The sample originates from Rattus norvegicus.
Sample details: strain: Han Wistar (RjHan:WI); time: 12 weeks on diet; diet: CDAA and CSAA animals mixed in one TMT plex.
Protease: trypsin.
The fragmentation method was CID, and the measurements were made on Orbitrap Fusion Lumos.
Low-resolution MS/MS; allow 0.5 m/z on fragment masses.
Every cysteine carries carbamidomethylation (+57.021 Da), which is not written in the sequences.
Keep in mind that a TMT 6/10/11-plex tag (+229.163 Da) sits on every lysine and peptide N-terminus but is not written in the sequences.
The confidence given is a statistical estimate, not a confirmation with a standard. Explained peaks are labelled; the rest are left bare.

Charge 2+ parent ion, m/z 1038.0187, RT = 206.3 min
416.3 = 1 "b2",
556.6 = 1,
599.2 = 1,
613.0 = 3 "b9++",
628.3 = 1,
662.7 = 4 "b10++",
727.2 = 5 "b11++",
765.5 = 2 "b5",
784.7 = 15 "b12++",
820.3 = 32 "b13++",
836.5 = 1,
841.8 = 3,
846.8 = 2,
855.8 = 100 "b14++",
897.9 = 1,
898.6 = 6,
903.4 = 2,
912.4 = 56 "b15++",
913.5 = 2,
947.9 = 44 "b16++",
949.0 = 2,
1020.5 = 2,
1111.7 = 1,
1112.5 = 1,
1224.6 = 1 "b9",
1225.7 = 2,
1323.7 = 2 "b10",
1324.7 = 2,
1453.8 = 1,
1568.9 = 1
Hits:
* ADVIHACDIVEDAAIAY, 0.99
Mods: only the fixed ones
Formula: C88[13C]4H144N21[15N]O30S
Calculated mass: 2074.0244 Da
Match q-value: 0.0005
Observed mass: 2074.023 Da